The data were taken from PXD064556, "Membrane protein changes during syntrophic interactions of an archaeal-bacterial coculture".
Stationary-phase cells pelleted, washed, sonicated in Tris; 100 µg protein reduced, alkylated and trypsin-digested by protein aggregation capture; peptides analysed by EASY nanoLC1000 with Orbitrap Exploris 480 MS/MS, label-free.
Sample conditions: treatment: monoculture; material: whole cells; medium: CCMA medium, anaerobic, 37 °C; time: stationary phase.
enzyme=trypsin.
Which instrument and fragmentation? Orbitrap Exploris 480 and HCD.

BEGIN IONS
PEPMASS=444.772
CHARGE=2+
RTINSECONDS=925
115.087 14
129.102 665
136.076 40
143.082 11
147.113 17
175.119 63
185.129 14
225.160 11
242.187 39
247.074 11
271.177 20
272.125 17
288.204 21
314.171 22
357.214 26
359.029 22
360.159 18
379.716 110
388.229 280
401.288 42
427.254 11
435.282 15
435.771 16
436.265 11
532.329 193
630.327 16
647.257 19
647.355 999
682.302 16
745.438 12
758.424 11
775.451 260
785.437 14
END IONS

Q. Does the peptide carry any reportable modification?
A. No, none.

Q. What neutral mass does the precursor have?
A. Neutral mass = 2 × (m/z − 1.00728) = 887.529 Da.

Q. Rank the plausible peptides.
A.
#1 IKDMIIR (0.99)

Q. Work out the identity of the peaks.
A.
mz,ion
175.119,y1
288.204,y2
401.288,y3
532.329,y4
647.355,y5
775.451,y6
388.229,y6^2+
242.187,b2
357.214,b3
271.177,y2-NH3
630.327,y5-NH3
758.424,y6-NH3
379.716,y6-NH3^2+
225.160,b2-NH3
435.771,precursor-H2O^2+
247.074,internal DM
360.159,internal DMI